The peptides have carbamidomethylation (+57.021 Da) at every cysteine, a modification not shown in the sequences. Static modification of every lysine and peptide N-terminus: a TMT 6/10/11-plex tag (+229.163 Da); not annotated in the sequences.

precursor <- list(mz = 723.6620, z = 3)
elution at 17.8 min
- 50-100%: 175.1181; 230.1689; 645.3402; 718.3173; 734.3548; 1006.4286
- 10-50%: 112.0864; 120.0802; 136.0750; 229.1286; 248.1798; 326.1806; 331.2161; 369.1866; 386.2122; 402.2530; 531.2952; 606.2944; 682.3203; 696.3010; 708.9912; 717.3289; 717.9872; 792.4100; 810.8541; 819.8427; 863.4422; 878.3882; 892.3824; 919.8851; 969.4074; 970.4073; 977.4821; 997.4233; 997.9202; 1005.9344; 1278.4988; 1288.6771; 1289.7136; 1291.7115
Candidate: TAENFANYTGDQGYPGGR with a sodium ion in place of a proton (+21.982 Da) (unlocalised)
Confidence: highly likely
Explained peaks: 112.0864: immonium R-NH3, 120.0802: immonium F, 136.0750: immonium Y, 175.1181: y1, 230.1689: whole tag, 331.2161: b1, 369.1866: y4-NH3, 386.2122: y4, 402.2530: b2, 531.2952: b3, 606.2944: y6, 645.3402: b4, 717.3289: y7-NH3, 717.9872: prec-NH3+++, 734.3548: y7, 792.4100: b5, 819.8427: y15++, 863.4422: b6, 919.8851: y17++, 977.4821: b7

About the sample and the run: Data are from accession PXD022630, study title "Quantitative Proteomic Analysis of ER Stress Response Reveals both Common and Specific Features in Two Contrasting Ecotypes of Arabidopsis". The biological material was derived from Arabidopsis thaliana. Recorded for this sample: material: whole seedlings. The proteins were cleaved with trypsin. Run on Q Exactive, fragmented with HCD.